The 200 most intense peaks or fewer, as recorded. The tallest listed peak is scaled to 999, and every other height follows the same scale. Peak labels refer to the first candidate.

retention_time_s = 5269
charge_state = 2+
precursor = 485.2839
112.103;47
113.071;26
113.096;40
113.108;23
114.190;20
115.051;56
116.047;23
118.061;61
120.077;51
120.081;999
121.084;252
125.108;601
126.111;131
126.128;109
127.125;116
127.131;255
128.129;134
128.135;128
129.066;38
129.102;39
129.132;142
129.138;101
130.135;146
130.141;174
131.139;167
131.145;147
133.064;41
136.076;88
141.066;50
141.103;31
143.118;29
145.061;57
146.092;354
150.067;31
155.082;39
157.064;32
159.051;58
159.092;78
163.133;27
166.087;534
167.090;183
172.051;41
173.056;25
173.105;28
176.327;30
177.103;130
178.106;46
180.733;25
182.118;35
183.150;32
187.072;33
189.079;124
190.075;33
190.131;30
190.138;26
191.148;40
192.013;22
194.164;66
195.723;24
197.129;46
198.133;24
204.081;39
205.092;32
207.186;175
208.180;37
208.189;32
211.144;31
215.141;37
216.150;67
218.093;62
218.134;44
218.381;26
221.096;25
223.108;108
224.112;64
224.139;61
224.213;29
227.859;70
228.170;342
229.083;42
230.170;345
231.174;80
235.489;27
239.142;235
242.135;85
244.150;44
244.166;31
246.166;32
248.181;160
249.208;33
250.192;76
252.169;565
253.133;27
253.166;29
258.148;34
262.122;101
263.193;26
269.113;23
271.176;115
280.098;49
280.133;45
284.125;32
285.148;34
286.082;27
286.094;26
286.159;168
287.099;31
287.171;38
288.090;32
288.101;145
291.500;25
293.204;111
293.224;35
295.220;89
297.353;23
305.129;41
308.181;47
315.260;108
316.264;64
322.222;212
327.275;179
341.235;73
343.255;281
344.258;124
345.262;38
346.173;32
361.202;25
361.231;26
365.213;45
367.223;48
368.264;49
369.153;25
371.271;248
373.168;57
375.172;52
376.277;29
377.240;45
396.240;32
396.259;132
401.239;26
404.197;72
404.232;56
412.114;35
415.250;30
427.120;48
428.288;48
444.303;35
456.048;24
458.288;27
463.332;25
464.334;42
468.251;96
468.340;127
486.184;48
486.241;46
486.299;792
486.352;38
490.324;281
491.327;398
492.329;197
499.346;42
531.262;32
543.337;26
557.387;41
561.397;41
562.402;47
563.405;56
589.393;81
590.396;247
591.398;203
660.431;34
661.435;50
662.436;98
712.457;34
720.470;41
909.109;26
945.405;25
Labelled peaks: y(1) +F at 166.087, y(2) +G at 223.108, b(1) +[TMT6plex]-I at 343.255, b(2) +F at 490.324, b(3) +V at 589.393, b(4) +A at 660.431, a(1) at 315.260, a(3) at 561.397, internal VAS at 258.148, imm. F at 120.081, whole tag at 230.170, tag reporter at 126.128, tag reporter at 127.125, tag reporter at 127.131, tag reporter at 128.129, tag reporter at 128.135, tag reporter at 129.132, tag reporter at 129.138, tag reporter at 130.135, tag reporter at 130.141, tag reporter at 131.139, tag reporter at 131.145, imm. F M+1 at 121.084, whole tag M+1 at 231.174, b(1) M+1 at 344.258, b(1) M+2 at 345.262
Peptide matches:
1. [TMT6plex]-IFVASGF, probability 95%
Elemental formula: C45[13C]4H73N8[15N]O11 | Monoisotopic mass: 968.5534 Da | Mass error: -0.2 ppm | Share of listed intensity explained: 30% | Neutral mass: 968.553 Da

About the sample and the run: Sample organism: Drosophila melanogaster. Recorded for this sample: extract: iPOND streptavidin pull-down of EdU-labelled nascent chromatin; multiplexed conditions: EdU pulse and thymidine chase replicates. Digest: trypsin. Fragmentation was done with HCD.